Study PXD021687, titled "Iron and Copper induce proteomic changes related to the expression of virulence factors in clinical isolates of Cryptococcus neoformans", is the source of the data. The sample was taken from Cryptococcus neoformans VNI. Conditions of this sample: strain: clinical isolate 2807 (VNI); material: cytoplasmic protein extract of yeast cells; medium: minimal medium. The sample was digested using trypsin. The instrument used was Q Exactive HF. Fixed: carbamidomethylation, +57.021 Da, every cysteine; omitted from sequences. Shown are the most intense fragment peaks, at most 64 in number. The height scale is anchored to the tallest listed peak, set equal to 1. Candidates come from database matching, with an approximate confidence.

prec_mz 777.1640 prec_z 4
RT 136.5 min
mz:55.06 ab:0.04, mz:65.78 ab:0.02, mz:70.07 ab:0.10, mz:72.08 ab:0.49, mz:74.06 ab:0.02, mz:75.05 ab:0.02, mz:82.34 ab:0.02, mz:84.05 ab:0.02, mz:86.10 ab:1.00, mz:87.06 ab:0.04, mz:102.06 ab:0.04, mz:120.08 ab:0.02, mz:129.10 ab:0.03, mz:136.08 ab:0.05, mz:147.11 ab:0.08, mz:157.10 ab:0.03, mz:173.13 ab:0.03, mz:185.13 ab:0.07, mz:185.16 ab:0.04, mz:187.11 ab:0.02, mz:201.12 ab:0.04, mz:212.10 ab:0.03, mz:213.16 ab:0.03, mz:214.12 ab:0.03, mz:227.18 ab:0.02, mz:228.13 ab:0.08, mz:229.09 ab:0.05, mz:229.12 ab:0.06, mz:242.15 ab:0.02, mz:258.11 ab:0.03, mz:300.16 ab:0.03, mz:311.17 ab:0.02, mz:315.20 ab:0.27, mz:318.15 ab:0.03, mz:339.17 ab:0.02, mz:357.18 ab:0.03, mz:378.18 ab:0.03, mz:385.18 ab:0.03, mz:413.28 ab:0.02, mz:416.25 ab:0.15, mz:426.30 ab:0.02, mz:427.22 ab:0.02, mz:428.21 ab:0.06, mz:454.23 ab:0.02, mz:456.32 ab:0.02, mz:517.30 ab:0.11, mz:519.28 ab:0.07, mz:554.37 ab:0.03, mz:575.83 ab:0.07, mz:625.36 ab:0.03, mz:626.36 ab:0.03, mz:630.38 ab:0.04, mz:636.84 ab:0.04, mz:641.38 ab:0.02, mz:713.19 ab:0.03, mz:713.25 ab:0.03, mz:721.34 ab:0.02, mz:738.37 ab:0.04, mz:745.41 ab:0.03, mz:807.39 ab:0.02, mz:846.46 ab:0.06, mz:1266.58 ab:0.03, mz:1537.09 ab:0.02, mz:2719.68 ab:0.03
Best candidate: LAENPNVSVLLVEAGVNNPSEITDITTPAK
How sure: 90%
Runners-up: none close
Modified residues: none; Formula: C135H225N35O48; Calculated monoisotopic mass: 3104.6241 Da; Error: +0.9 ppm; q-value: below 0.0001; Taxon: Cryptococcus neoformans; Observed mass: 3104.627 Da; Stretches of unproven order: L1-A2, E3-N4, P5-V7, S8-N18, P19-I22, P28-A29
Labelled peaks: y1 (147.11), y1(2+) (74.06), y3 (315.20), y4 (416.25), y5 (517.30), y6 (630.38), y7 (745.41), y8 (846.46), y12(2+) (636.84), b2 (185.13), b4 (428.21), b7 (738.37), y1-H2O (129.10), y2-NH3 (201.12), b8-H2O (807.39), GV internal (157.10), VL-CO internal (185.16), VS internal (187.11), NP internal (212.10), VL internal (213.16), NV internal (214.12), LL internal (227.18), AGV internal (228.13), NN internal (229.09), VE internal (229.12), EAG internal (258.11), VEA internal (300.16), PNV internal (311.17), VEAG internal (357.18), GVNN internal (385.18), SVLL internal (413.28), PSEI internal (427.22), imm P (70.07), imm V (72.08), imm E-H2O (84.05), imm L/I (86.10), imm N (87.06), imm E (102.06)